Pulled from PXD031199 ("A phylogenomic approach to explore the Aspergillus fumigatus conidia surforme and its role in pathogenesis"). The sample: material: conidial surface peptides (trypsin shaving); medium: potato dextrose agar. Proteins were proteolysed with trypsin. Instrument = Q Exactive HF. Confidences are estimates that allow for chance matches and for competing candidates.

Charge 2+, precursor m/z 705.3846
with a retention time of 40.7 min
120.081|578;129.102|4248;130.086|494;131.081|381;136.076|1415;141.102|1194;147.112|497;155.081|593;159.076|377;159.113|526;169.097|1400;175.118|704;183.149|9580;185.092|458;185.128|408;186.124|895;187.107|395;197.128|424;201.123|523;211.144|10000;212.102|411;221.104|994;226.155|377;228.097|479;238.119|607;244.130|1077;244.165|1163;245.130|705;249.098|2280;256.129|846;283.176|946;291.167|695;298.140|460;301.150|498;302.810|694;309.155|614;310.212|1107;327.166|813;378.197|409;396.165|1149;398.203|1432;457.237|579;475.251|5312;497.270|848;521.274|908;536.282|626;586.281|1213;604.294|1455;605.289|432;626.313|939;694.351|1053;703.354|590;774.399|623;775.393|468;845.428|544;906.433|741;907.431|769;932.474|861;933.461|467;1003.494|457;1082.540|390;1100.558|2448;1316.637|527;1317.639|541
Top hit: PIVPASAAVEPSSGK
Posterior probability: 99%
Elemental formula: C62H104N16O21
Calculated monoisotopic mass: 1408.7562 Da
Precursor mass error: -1.1 ppm
Share of listed intensity explained: 69%
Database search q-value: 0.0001
Order not shown by the fragments: P1-I2, S13-G14
Matched peaks: 211.144: b2, 183.149: a2, 475.251: y5, 129.102: y1-H2O, 1100.558: y12, 604.294: y6, 398.203: internal PASAA, 169.097: internal PA, 586.281: y6-H2O, 141.102: internal PA-CO, 310.212: b3, 186.124: y2-H2O, 932.474: y10, 497.270: internal PASAAV, 256.129: internal PAS, 327.166: internal PASA, 291.167: y3, 774.399: y8, 238.119: internal PAS-H2O, 703.354: y7, 457.237: y5-H2O, 845.428: y9, 301.150: internal ASAA, 147.112: y1, 130.086: y1-NH3, 185.092: internal PS, 1003.494: y11, 197.128: internal VP, 378.197: y4, 187.107: y2-NH3, 1082.540: y12-H2O, 131.081: internal AS-CO, 159.076: internal AS